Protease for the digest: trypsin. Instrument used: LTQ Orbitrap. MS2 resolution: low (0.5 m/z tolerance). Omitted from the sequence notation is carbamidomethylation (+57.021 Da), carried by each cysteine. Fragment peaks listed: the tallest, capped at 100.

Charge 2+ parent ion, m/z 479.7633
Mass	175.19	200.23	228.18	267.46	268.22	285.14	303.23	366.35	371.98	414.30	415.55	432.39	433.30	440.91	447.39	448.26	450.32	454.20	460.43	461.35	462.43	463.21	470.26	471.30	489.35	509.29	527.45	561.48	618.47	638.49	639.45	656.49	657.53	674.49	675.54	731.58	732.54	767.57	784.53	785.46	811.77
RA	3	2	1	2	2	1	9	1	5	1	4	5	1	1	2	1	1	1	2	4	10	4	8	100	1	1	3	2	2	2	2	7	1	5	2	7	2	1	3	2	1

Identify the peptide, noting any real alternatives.
QRLEEAGR [very high, 99%]

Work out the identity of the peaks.
175.19 [y1] | 303.23 [y3] | 432.39 [y4] | 433.30 [y4 isotope] | 527.45 [b4] | 638.49 [b5-H2O] | 674.49 [y6] | 675.54 [y6 isotope] | 784.53 [b7] | 785.46 [b7 isotope]

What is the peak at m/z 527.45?
m/z 527.45 is identified as b4, representing the first 4 residues (QRLE), charge 1+.

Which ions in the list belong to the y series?
y1, y3, y4 and y6.

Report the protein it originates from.
ADP-ribosylhydrolase ARH1 (Adprh, P54923), residues 340 to 347.

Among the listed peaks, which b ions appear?
b4 and b7.